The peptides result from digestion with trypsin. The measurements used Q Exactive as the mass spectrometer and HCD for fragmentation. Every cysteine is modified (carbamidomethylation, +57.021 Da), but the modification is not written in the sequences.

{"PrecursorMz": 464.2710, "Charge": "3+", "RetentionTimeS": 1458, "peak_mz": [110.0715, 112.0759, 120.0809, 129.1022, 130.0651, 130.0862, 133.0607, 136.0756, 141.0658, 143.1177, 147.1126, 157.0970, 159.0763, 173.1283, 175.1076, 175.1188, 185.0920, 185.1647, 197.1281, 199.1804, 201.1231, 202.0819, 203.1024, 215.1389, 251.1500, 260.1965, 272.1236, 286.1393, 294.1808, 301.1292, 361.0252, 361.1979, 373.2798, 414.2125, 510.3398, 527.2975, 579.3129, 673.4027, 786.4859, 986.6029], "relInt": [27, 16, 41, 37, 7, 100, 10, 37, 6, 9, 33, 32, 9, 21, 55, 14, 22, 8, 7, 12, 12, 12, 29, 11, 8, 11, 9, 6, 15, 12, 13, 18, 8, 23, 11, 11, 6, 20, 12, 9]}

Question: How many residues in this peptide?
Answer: Length: 12 residues.

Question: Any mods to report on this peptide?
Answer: No, none.

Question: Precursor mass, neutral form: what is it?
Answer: Subtract 1.00728 from the m/z and multiply the result by 3: 1389.791 Da.

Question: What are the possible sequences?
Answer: TTTTSLIYHIIK [secure]

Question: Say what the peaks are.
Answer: 110.0715 -> immonium H | 129.1022 -> y1-H2O | 130.0862 -> y1-NH3 | 136.0756 -> immonium Y | 147.1126 -> y1 | 173.1283 -> int SL-CO | 175.1076 -> a2 | 185.0920 -> b2-H2O | 201.1231 -> int SL | 203.1024 -> b2 | 251.1500 -> int HI | 260.1965 -> y2 | 286.1393 -> b3-H2O | 301.1292 -> int YH | 373.2798 -> y3 | 414.2125 -> int IYH | 510.3398 -> y4 | 527.2975 -> int LIYH | 673.4027 -> y5 | 786.4859 -> y6 | 986.6029 -> y8

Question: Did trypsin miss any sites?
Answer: No missed sites.